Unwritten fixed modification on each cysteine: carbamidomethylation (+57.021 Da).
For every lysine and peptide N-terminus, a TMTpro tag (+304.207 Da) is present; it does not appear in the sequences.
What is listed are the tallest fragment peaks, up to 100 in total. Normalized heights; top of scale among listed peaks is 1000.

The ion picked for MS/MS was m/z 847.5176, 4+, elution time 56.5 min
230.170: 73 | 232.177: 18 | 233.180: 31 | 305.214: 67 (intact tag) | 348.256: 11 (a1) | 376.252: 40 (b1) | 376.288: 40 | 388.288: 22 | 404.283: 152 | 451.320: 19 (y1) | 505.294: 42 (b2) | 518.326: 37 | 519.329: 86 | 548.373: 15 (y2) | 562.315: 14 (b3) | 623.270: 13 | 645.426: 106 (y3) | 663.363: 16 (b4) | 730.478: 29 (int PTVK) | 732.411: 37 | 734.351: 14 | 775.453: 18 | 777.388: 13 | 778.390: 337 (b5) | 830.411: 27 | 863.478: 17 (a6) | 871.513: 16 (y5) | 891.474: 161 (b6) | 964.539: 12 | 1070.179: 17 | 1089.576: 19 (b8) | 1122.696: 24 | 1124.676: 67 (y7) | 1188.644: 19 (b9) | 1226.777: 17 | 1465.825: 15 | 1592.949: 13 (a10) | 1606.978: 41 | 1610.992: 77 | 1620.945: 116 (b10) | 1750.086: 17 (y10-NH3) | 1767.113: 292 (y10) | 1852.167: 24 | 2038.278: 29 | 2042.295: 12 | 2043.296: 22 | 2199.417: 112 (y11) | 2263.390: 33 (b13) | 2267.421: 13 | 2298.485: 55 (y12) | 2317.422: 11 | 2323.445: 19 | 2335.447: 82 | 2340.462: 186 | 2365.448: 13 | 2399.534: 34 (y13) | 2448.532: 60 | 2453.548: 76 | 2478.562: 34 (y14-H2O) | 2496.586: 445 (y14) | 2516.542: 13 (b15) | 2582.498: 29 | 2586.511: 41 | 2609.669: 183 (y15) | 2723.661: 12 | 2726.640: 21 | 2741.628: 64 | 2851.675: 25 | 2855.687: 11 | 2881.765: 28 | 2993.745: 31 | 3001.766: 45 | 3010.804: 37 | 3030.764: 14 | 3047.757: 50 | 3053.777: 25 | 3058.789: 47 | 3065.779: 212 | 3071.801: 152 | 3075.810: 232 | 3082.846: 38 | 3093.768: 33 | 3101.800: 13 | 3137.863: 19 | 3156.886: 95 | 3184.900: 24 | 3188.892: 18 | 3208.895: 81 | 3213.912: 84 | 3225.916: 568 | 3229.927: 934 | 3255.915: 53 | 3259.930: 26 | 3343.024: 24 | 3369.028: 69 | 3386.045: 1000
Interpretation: AEGTDIPTVKPLKPRPEPPK
ID confidence: very strong, 99%
Other candidates: -
Formula: C130[13C]28H264N30[15N]8O41; Monoisotopic mass: 3386.0443 Da; Precursor mass error: -0.9 ppm; Cleavages seen: 15 of 19; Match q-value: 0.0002; Source protein: Zinc finger C2HC domain-containing protein 1A (Zc2hc1a, A0A8I6AU51); Position in protein: 118-137; Residues whose order the peaks leave open: P11-K13, P14-R15, P16-E17

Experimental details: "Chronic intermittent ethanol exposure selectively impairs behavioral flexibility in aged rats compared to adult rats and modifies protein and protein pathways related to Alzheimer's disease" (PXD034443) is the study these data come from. The sample was taken from Rattus norvegicus. Recorded for this sample: material: hippocampus; time: young adult (8 weeks old at start); tmt mix: ethanol gavage and water gavage rats; fraction: 12. The enzyme used for digestion was trypsin. MS instrument: Q Exactive HF.